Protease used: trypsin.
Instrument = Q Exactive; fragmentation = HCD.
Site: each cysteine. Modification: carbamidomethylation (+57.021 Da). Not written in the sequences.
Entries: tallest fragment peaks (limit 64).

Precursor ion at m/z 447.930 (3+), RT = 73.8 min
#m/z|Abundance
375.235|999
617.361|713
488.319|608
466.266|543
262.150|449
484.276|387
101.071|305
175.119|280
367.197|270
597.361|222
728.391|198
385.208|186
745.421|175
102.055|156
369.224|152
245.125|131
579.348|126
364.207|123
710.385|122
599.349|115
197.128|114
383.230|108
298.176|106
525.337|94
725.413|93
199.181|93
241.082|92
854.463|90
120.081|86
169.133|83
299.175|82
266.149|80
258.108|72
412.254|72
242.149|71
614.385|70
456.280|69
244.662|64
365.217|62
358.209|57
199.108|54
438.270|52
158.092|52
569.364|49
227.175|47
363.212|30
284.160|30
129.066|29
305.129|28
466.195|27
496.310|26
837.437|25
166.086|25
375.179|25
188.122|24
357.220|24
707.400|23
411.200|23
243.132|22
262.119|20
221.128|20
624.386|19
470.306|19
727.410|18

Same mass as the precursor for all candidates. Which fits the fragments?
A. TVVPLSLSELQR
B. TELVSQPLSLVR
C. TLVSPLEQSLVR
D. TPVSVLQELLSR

Answer: D, TPVSVLQELLSR. The counts of b and y ions that match are 3 for A, 1 for B, 1 for C and 15 for D.

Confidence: almost certain
Identified fragments: 101.071 is imm(Q), 102.055 is imm(E), 158.092 is y1-17, 169.133 is internal-PV-28, 175.119 is y1, 188.122 is y3^2, 197.128 is internal-PV, 199.108 is b2, 199.181 is internal-LL-28, 227.175 is internal-LL, 242.149 is internal-LQ, 243.132 is internal-EL, 244.662 is y4^2, 245.125 is y2-17, 258.108 is internal-QE, 262.150 is y2, 266.149 is internal-PVS-18, 284.160 is internal-PVS, 298.176 is b3, 357.220 is y3-18, 358.209 is y3-17, 364.207 is y6-18^2, 367.197 is b4-18, 375.235 is y3, 383.230 is internal-PVSV, 385.208 is b4, 456.280 is a5, 466.266 is b5-18, 470.306 is y4-18, 484.276 is b5, 488.319 is y4, 496.310 is internal-PVSVL, 569.364 is a6, 579.348 is b6-18, 597.361 is b6, 599.349 is y5-18, 617.361 is y5, 725.413 is b7, 727.410 is y6-18, 728.391 is y6-17, 745.421 is y6, 837.437 is b8-17, 854.463 is b8